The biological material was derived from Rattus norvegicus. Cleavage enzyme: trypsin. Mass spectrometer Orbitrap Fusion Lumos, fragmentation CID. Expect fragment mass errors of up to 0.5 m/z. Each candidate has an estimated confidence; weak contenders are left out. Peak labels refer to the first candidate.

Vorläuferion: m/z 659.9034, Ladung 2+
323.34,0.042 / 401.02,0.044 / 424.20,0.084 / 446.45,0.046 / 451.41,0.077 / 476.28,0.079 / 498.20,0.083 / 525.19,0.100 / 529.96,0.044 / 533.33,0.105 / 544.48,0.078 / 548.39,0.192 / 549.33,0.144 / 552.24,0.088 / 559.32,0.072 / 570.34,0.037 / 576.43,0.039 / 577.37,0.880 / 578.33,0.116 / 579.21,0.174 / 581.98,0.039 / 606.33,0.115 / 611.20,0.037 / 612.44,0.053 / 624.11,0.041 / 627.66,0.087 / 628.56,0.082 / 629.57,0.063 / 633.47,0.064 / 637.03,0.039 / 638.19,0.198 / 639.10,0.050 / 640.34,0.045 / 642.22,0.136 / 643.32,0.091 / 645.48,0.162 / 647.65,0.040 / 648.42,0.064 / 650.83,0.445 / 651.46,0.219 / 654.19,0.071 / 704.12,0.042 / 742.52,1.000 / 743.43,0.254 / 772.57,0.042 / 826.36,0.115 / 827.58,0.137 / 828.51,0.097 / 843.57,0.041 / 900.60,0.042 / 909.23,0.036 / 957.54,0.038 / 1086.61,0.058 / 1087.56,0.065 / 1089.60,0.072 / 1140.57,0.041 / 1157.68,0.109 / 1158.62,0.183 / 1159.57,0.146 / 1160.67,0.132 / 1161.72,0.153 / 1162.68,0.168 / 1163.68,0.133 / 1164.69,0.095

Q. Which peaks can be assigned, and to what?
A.
- y1, 451.41
- y2, 548.39
- y3, 645.48
- y4, 742.52
- y5, 843.57
- y6, 900.60
- y7, 957.54
- b3, 476.28
- b4, 577.37
- b4-H2O, 559.32
- prec-H2O++, 650.83
- b4 13C, 578.33
- y4 13C, 743.43

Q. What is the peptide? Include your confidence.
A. [TMTpro]-GGGTPPPK[TMTpro]
How sure: 99%

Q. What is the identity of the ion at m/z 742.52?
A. At m/z 742.52 the ion is y4, which denotes the last 4 residues (PPPK), charge 1+.